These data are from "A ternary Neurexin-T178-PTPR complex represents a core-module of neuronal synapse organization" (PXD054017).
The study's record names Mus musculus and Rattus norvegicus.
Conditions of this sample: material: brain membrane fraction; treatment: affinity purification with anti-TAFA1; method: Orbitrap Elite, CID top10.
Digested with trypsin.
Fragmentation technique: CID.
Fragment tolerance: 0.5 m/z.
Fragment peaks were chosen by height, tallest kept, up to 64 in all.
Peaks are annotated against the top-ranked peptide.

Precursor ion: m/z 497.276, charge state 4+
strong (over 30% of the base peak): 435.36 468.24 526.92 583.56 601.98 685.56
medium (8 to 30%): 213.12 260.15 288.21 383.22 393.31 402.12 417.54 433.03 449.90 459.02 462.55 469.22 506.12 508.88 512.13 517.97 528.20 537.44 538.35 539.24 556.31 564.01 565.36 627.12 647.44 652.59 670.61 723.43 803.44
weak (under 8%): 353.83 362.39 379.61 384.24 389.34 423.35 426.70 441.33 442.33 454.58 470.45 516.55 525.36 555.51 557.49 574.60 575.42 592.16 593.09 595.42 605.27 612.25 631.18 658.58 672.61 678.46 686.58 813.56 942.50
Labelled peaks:
213.12	y3++
433.03	y8++
435.36	b4
459.02	b9-H2O++
517.97	y10-H2O++ or y15+++
526.92	y10++
583.56	y11++
595.42	y5
627.12	y12++
647.44	b6
670.61	y13++
803.44	b8-H2O
Peptide call: HPSLPDSSLSTVGILGLHR (confidence 0.98)
PTMs: none
Formula: C87H144N26O27
Calculated monoisotopic mass: 1985.0694 Da
Explained intensity: 31%
Cleavages seen: 8 of 18
Precursor neutral mass: 1985.075 Da